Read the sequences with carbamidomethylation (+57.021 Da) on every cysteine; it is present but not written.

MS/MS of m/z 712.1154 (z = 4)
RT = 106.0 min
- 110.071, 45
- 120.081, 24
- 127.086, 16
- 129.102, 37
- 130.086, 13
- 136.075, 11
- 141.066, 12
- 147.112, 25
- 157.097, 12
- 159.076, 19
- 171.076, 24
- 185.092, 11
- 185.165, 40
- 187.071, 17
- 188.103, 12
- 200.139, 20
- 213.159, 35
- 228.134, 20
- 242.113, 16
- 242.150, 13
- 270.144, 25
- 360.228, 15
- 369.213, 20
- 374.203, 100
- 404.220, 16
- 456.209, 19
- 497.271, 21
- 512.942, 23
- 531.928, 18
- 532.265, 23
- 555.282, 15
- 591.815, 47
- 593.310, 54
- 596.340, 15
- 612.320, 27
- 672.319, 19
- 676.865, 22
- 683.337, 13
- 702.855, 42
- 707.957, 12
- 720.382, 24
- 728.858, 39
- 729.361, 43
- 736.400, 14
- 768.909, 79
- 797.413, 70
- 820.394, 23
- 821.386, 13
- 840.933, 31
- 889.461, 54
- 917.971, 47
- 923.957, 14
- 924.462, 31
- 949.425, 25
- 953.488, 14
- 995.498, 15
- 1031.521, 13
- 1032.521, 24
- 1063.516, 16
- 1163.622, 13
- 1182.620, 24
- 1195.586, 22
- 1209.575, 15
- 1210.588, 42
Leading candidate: GEP[Oxidation]GVVGAVGTAGPSGPSGLPGERGAAGIP[Oxidation]GGK
Estimated confidence: medium, 70%
Observed mass: 2844.432 Da
Peaks accounted for: y4 at 374.20, y17++ at 768.91, y18++ at 797.41, y20+++ at 593.31, y20++ at 889.46, y13++ at 591.82, y21++ at 917.97, y1-H2O at 129.10, y19++ at 840.93, y21+++ at 612.32, y1 at 147.11, internal-P[Oxidation]GV at 270.14, y24++ at 1032.52, y16++ at 720.38, y13 at 1182.62, internal-P[Oxidation]G at 171.08, y17+++ at 512.94, y15++ at 676.87, internal-P[Oxidation]GVVGA at 497.27, internal-VGA at 228.13, internal-P[Oxidation]GVV at 369.21, a2 at 159.08, b5 at 456.21, b2 at 187.07, internal-GPS at 242.11, y23-NH3++ at 995.50, b6 at 555.28, y22++ at 953.49, y1-NH3 at 130.09, internal-AGI at 242.15, b8 at 683.34, internal-GV at 157.10, internal-PS at 185.09

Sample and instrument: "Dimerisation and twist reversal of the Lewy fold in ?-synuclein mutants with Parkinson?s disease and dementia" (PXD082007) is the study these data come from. The sample originates from Homo sapiens. Conditions of this sample: material: brain; extract: sarkosyl-insoluble fraction; method: label-free LC-MS/MS, Q Exactive Plus. For digestion, trypsin was used. How were the ions fragmented? By HCD.